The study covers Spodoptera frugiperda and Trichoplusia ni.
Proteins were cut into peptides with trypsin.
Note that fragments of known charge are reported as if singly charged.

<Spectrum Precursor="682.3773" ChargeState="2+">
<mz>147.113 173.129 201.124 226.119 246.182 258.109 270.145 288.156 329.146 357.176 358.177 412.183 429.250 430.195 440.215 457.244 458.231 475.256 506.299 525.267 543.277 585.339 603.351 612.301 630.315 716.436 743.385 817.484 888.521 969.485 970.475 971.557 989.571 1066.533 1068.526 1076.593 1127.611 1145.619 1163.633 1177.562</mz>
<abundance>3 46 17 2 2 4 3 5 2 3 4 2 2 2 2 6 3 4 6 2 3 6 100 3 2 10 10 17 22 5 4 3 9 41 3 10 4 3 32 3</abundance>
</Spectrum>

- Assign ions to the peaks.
  y1 +K 147.113, y2 +V 246.182, y4 +PY 506.299, y5 +P 603.351, y6 +L 716.436, y7 +T 817.484, y8 +A 888.521, y9 +T 989.571, y10 +S 1076.593, y11 +S 1163.633, b2 +SI 201.124, b3 +S 288.156, y9-H2O 971.557, y11-H2O 1145.619, b3-H2O 270.145, b4-H2O 357.176, b7-H2O 630.315, a2 173.129, PPY internal 358.177, PPYV internal 457.244

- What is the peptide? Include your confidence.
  {"SISSTATLPPYVK": 0.99}

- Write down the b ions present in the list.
  b2 and b3.

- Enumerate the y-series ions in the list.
  y1, y2, y4, y5, y6, y7, y8, y9, y10 and y11.

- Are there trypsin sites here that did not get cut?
  No missed sites.